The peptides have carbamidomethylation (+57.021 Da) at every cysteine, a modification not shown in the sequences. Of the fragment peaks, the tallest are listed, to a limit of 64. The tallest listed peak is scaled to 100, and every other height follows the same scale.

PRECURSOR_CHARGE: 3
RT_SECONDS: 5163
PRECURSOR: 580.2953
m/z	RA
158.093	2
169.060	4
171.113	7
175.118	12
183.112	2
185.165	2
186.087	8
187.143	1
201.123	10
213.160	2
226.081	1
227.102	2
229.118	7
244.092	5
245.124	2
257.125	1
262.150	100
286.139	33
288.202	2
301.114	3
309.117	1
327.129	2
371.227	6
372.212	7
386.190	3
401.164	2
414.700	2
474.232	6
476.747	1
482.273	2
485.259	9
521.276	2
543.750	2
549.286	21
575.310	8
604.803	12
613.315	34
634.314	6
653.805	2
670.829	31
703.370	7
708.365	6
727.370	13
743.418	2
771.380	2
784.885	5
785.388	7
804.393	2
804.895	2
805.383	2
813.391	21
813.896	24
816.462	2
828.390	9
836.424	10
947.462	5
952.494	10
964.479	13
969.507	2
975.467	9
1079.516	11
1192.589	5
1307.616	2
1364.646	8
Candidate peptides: {"IGDLDQGAPELRPDSR": 0.99}
Calculated mass: 1737.8646 Da; Error: -0.3 ppm; Intensity explained: 74%; Cleavages seen: 11 of 15; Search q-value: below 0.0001
Assigned peaks:
| m/z | ion |
|---|---|
| 175.12 | y1 +R |
| 262.15 | y2 +S |
| 474.23 | y4 +PD |
| 743.42 | y6 +LR |
| 372.21 | y6++ |
| 969.51 | y8 +PE |
| 485.26 | y8++ |
| 549.29 | y10++ +GA |
| 613.32 | y11++ +Q |
| 670.83 | y12++ +D |
| 727.37 | y13++ +L |
| 784.89 | y14++ +D |
| 813.39 | y15++ +G |
| 171.11 | b2 +IG |
| 286.14 | b3 +D |
| 158.09 | y1-NH3 |
| 245.12 | y2-NH3 |
| 476.75 | y8-NH3++ |
| 604.80 | y11-NH3++ |
| 804.39 | y15-H2O++ |
| 186.09 | int QG |
| 201.12 | int DL-CO |
| 227.10 | int PE |
| 229.12 | int DL |
| 244.09 | int DQ |
| 257.13 | int QGA |
| 301.11 | int DQG |
| 401.16 | int GDLD |
| 482.27 | int LRPD |
| 708.37 | int PELRPD |
| 785.39 | y14++ iso1 |
| 804.90 | y15-H2O++ iso1 |
| 813.90 | y15++ iso1 |

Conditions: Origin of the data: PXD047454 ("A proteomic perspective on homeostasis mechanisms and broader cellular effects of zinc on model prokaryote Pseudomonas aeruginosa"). The biological material was derived from Pseudomonas aeruginosa PAO1. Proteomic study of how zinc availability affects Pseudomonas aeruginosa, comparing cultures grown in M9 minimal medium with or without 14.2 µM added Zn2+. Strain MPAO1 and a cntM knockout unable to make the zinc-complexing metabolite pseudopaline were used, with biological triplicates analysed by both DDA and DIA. Conditions of this sample: material: cells; medium: M9 minimal medium; time: 16 h (mid-log phase). Proteolytic enzyme: trypsin. The instrument in this experiment was Q Exactive.